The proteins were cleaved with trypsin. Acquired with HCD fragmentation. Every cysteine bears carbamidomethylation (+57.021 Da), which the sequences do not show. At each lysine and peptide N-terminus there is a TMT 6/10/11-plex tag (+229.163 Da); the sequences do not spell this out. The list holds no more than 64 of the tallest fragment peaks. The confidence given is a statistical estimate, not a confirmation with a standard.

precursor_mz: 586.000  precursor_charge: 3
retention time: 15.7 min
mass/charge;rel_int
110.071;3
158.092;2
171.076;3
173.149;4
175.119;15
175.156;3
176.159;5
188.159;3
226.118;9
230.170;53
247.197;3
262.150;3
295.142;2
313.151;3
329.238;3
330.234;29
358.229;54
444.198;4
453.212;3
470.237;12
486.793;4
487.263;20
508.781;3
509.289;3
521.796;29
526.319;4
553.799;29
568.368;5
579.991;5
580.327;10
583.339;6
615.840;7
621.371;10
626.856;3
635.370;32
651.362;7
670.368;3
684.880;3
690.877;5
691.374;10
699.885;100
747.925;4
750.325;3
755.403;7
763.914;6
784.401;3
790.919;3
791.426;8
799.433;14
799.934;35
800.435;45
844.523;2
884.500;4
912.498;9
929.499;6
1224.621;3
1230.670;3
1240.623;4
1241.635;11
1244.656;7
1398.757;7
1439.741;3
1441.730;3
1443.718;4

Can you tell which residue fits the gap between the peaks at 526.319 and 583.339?
It works out to 57.020, which fits glycine (G) (residue mass 57.021).

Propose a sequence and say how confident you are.
QPAGSNQKPQSR
Assignment confidence: 0.99
Lower-ranked matches: none

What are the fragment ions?
699.885 (y11++); 358.229 (b1); 230.170 (intact tag); 635.370 (b8++); 330.234 (a1); 487.263 (y4); 175.119 (y1); 470.237 (y4-NH3); 580.327 (prec-NH3+++); 691.374 (y11-NH3++); 226.118 (int(PQ)); 615.840 (y9++); 1398.757 (y11); 651.362 (y10++); 583.339 (b4); 579.991 (prec-H2O+++); 690.877 (y11-H2O++); 526.319 (b3); 747.925 (b10++); 486.793 (y6++); 509.289 (b3-NH3); 626.856 (b8-NH3++); 670.368 (b5); 1230.670 (y9); 313.151 (int(PQS)); 262.150 (y2); 158.092 (y1-NH3); 844.523 (y5); 295.142 (int(PQS-H2O))

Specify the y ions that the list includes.
y1, y2, y4, y5, y6, y9, y10 and y11.